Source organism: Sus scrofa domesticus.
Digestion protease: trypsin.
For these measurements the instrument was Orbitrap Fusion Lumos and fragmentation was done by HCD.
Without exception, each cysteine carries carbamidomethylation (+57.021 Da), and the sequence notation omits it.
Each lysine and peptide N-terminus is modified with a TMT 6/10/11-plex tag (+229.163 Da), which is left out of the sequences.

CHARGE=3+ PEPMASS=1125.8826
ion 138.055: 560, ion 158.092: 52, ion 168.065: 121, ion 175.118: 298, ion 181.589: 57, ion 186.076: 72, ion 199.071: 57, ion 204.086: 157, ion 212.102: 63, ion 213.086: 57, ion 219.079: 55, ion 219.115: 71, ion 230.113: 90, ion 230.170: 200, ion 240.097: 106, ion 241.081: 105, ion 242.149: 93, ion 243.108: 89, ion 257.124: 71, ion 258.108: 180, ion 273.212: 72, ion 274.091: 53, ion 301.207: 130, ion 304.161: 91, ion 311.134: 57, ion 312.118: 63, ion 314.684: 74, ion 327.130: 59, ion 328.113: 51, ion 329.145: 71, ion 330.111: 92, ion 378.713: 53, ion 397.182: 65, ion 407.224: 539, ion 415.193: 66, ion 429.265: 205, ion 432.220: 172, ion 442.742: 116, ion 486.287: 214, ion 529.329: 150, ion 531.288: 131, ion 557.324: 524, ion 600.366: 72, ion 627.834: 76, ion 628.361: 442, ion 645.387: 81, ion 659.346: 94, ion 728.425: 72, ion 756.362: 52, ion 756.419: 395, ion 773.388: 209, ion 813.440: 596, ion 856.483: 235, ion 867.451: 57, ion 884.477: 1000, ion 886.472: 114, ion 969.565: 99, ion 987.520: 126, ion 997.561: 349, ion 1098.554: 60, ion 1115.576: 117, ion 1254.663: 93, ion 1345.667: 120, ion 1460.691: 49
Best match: AQGAAQGAIQEAM(+15.99)VDTQDTEQTLNQVQER (0.99)
PTMs: oxidation on M13
Elemental formula: C134[13C]4H228N41[15N]O54S
Theoretical neutral mass: 3374.6211 Da
Share of listed intensity explained: 74%
Backbone bonds with an ion: 21 of 28
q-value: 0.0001
Assignments: y1-NH3 = 158.092, y1 = 175.118, internal TQ-H2O = 212.102, internal AM(+15.99) = 219.079, internal TQ = 230.113, cleaved tag = 230.170, internal QE-H2O = 240.097, internal IQ = 242.149, internal NQ = 243.108, internal QGA = 257.124, internal QE = 258.108, a1 = 273.212, b1 = 301.207, y2 = 304.161, internal QEA-H2O = 311.134, internal QEA = 329.145, y3-NH3 = 415.193, b2 = 429.265, y3 = 432.220, b3 = 486.287, a4 = 529.329, y4 = 531.288, b4 = 557.324, a5 = 600.366, b5 = 628.361, y5 = 659.346, a6 = 728.425, y6-NH3 = 756.362, b6 = 756.419, y6 = 773.388, b7 = 813.440, a8 = 856.483, b8-NH3 = 867.451, b8 = 884.477, y7 = 886.472, a9 = 969.565, y8 = 987.520, b9 = 997.561, y9-NH3 = 1098.554, y9 = 1115.576, b11 = 1254.663, y11 = 1345.667, y12 = 1460.691